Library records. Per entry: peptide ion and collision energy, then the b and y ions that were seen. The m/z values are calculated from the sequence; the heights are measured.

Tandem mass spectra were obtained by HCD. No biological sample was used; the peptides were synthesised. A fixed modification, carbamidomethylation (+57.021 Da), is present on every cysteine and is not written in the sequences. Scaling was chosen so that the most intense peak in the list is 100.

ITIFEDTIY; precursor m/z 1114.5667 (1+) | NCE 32
182.081 8 y1
215.139 100 b2
295.165 8 y2
328.223 45 b3
475.292 41 b4
604.334 20 b5
719.361 27 b6
820.409 43 b7

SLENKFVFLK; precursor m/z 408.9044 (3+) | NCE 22
147.113 7 y1
201.123 22 b2
260.197 4 y2
327.205 2 y5(2+)
330.166 1 b3
360.190 1 b6(2+)
391.252 2 y6(2+)
407.265 18 y3
448.274 15 y7(2+)
506.334 12 y4
512.795 100 y8(2+)
569.337 23 y9(2+)
572.304 3 b5
653.402 8 y5
719.372 6 b6
781.497 2 y6

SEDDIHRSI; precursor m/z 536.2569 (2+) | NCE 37
110.071 21 imm. H
132.102 6 y1
217.082 67 b2
219.134 4 y2
256.651 17 y4(2+)
313.193 8 y5(2+)
332.109 13 b3
370.706 7 y6(2+)
375.235 39 y3
427.194 13 b7(2+)
428.220 8 y7(2+)
447.136 21 b4
470.710 5 b8(2+)
512.294 100 y4
625.378 53 y5
740.405 37 y6
855.432 82 y7
984.474 7 y8

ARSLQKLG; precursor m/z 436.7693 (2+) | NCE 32
189.123 22 y2
228.146 7 b2
278.664 3 b5(2+)
315.178 6 b3
317.218 6 y3
342.711 4 b6(2+)
399.253 67 b7(2+)
428.262 55 b4
556.320 100 b5
684.415 77 b6

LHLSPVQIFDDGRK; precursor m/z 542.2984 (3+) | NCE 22
147.113 1 y1
180.621 2 y3(2+)
238.135 9 y4(2+)
251.150 39 b2
274.663 2 b5(2+)
295.648 2 y5(2+)
324.197 2 b6(2+)
360.235 4 y3
364.234 10 b3
369.182 9 y6(2+)
388.227 20 b7(2+)
425.725 6 y7(2+)
444.769 13 b8(2+)
451.266 4 b4
475.262 8 y4
489.754 5 y8(2+)
518.303 4 b9(2+)
548.319 3 b5
587.814 12 y10(2+)
590.289 20 y5
631.330 26 y11(2+)
647.388 12 b6
687.872 100 y12(2+)
737.358 24 y6
739.891 2 b13(2+)
756.402 3 y13(2+)
775.446 20 b7
850.442 10 y7
888.530 9 b8
978.500 2 y8
1150.625 3 b10

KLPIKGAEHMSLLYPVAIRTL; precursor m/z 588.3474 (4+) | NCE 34
132.102 2 y1
242.186 14 b2
339.239 3 b3
385.250 68 y7(2+)
389.251 7 y3
398.222 3 b11(3+)
435.916 2 b12(3+)
452.323 2 b4
466.782 5 y8(2+)
473.611 1 b13(3+)
487.793 3 b9(2+)
502.335 18 y4
553.313 5 b10(2+)
573.372 100 y5
596.829 19 b11(2+)
653.371 39 b12(2+)
672.440 34 y6
709.913 40 b13(2+)
769.493 58 y7
791.445 17 b14(2+)
932.556 3 y8

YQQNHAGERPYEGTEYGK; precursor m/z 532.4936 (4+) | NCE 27
147.113 10 y1
204.134 6 y2
292.129 31 b2
336.148 15 b5(2+)
367.198 12 y3
371.667 8 b6(2+)
496.240 4 y4
531.915 46 y14(3+)
534.231 4 b4
569.929 10 y15(3+)
612.615 100 y16(3+)
654.309 4 y6
655.301 52 y17(3+)
664.810 2 y11(2+)
693.320 50 y12(2+)
728.839 35 y13(2+)
765.840 4 b13(2+)
797.368 8 y14(2+)
816.363 4 b14(2+)
854.390 4 y15(2+)
880.885 12 b15(2+)

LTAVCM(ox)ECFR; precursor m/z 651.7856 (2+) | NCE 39
175.119 100 y1
215.139 46 b2
286.176 11 b3
322.187 35 y2
459.667 24 y6(2+)
482.218 70 y3
611.261 76 y4
758.296 38 y5
918.327 62 y6
1017.395 14 y7
1088.432 19 y8

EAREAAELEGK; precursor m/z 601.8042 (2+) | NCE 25
147.113 17 y1
204.134 100 y2
333.177 16 y3
357.188 3 b3
379.177 2 b7(2+)
435.719 4 b8(2+)
446.261 24 y4
486.231 3 b4
500.241 2 b9(2+)
501.764 3 y9(2+)
537.283 78 y10(2+)
557.268 3 b5
575.304 3 y5
628.305 5 b6
646.341 4 y6
717.378 4 y7
757.348 43 b7
846.420 2 y8
870.432 31 b8
999.474 88 b9
1056.496 19 b10

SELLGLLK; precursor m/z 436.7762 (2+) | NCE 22
147.113 5 y1
217.082 82 b2
260.197 9 y2
328.739 6 y6(2+)
330.166 30 b3
373.281 2 y3
430.302 40 y4
443.250 5 b4
500.271 1 b5
543.386 44 y5
613.356 2 b6
656.471 100 y6
785.513 3 y7

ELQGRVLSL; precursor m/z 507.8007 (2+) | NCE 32
132.102 51 y1
219.134 58 y2
243.134 10 b2
442.253 3 b8(2+)
584.315 11 b5
644.409 84 y6
683.383 14 b6
772.468 100 y7
796.468 20 b7
883.500 11 b8
885.552 5 y8

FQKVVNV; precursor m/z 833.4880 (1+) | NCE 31
232.129 5 y2
276.134 71 b2
331.198 2 y3
404.229 24 b3
503.298 100 b4
558.361 19 y5
602.366 42 b5
716.409 7 b6

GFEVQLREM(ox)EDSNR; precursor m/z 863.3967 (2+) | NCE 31
175.119 20 y1
205.097 16 b2
334.140 26 b3
376.194 100 y3
433.208 9 b4
491.221 19 y4
561.267 2 b5
620.263 3 y5
696.830 21 y11(2+)
767.299 7 y6
830.452 10 b7
959.495 10 b8
1235.573 3 b10
1350.599 24 b11